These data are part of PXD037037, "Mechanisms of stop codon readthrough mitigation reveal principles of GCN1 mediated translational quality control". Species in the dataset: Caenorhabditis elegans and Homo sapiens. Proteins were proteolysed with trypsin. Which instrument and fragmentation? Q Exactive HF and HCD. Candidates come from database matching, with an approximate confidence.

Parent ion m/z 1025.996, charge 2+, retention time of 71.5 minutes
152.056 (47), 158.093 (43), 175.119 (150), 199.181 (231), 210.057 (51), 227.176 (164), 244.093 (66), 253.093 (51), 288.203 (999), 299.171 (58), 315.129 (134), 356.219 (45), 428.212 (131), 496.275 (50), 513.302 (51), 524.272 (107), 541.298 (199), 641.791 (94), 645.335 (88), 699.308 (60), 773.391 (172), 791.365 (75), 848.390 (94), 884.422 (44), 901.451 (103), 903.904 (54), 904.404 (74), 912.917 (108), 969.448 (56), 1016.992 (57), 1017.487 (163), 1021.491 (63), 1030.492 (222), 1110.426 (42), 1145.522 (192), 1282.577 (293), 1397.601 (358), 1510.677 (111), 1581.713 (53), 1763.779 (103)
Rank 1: LIENAIDHDEQGAGNADLR
Reliability: 99%
Other possibilities: none found
Modifications: none | Formula: C84H135N27O33 | Monoisotopic mass: 2049.9716 Da | Matched intensity: 96% | Cleavages seen: 14 of 18 | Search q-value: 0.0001 | Protein's organism: Caenorhabditis elegans | Order taken from the database: G12-A13, G14-D17
Fragment annotation:
152.056 47 ?
158.093 43 y1-NH3
175.119 150 y1
199.181 231 a2
210.057 51 ?
227.176 164 b2
244.093 66 int EN
253.093 51 int DH
288.203 999 y2
299.171 58 int NAI
315.129 134 int ENA
356.219 45 b3
428.212 131 int IENA
496.275 50 ?
513.302 51 a5
524.272 107 b5-NH3
541.298 199 b5
641.791 94 y12++
645.335 88 y6
699.308 60 y13++
773.391 172 y8
791.365 75 y15++
848.390 94 y16++
884.422 44 y9-NH3
901.451 103 y9
903.904 54 y17-H2O++
904.404 74 y17-NH3++
912.917 108 y17++
969.448 56 y18++
1016.992 57 parent-H2O++
1017.487 163 parent-NH3++
1021.491 63 b9
1030.492 222 y10
1110.426 42 ?
1145.522 192 y11
1282.577 293 y12
1397.601 358 y13
1510.677 111 y14
1581.713 53 y15
1763.779 103 b17